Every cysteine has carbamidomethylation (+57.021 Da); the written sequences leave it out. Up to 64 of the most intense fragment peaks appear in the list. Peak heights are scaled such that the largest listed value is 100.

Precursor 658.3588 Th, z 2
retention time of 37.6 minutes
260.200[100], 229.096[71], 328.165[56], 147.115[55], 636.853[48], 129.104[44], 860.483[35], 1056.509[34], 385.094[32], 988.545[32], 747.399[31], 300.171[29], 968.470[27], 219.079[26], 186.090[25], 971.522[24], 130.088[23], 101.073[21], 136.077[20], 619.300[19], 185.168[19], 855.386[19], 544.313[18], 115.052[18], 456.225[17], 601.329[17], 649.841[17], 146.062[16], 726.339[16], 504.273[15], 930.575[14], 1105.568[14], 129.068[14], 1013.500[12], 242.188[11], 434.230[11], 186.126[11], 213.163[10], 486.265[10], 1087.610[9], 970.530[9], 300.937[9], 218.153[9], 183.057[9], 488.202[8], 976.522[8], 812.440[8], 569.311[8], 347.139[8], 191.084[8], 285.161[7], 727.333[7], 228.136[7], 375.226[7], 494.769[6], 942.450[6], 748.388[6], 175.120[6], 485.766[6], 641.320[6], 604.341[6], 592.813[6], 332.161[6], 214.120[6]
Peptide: (+43.01)-ANVQIKDEDLK
Assignment confidence: 0.90
Modifications: carbamylation on the N-terminus
Molecular formula: C55H94N16O21
Calculated mass: 1314.6779 Da
Matched intensity: 65%
Bond coverage: 10 of 10
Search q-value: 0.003
Source protein: Foldase protein PrsA (prsA, A0AAW9K2S6)
Observed mass: 1314.703 Da
Residues whose order the peaks leave open: none
Fragment assignments: [(101.073, "immonium Q"), (115.052, "b1"), (129.104, "y1-H2O"), (130.088, "y1-NH3"), (147.115, "y1"), (186.126, "NV-CO internal"), (214.120, "NV internal"), (228.136, "VQ internal"), (229.096, "b2"), (242.188, "y2-H2O"), (260.200, "y2"), (300.171, "a3"), (328.165, "b3"), (375.226, "y3"), (456.225, "b4"), (485.766, "y8-H2O²⁺"), (486.265, "y4-H2O"), (488.202, "KDED internal"), (494.769, "y8²⁺"), (504.273, "y4"), (544.313, "y9²⁺"), (569.311, "b5"), (592.813, "y10-NH3²⁺"), (601.329, "y10²⁺"), (619.300, "y5"), (649.841, "precursor-NH3²⁺"), (747.399, "y6"), (812.440, "b7"), (860.483, "y7"), (970.530, "y8-H2O"), (971.522, "y8-NH3"), (988.545, "y8"), (1056.509, "b9"), (1087.610, "y9")]

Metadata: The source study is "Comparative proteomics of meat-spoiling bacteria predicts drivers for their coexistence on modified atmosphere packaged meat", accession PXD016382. enzyme=trypsin. Measured on Q Exactive HF-X (HCD).